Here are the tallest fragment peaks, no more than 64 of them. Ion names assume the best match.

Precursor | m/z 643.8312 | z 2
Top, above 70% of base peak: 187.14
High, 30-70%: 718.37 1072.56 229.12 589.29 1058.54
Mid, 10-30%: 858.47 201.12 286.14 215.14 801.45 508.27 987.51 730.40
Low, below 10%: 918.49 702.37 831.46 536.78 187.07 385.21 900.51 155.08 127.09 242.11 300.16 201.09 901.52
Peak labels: 730.40 -> y6, 801.45 -> y7 +A, 858.47 -> y8 +G, 987.51 -> y9 +E, 1058.54 -> y10 +A, 229.12 -> b2 +VE, 300.16 -> b3 +A, 201.12 -> a2, 385.21 -> int(AAEI)
Proposed sequence: VEAEGAAEIIER
Reliability: probable
Chemical formula: C54H91N15O21
Precursor mass error: -2.8 ppm
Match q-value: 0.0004
Protein match: Transcriptional regulator, LysR family (PP_5249, Q88CD2)
Position in protein: 74-85
Taxon: Pseudomonas putida
Neutral mass: 1285.648 Da

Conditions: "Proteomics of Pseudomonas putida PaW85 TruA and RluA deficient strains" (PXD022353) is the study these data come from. Organism: Pseudomonas putida KT2440. Sample details: strain: PaW85 (KT2440 isogenic); material: whole cells; genotype: wild type; medium: M9 glucose + casamino acids; time: mid-log phase. Digestion protease: trypsin. Analysis was carried out on LTQ Orbitrap XL.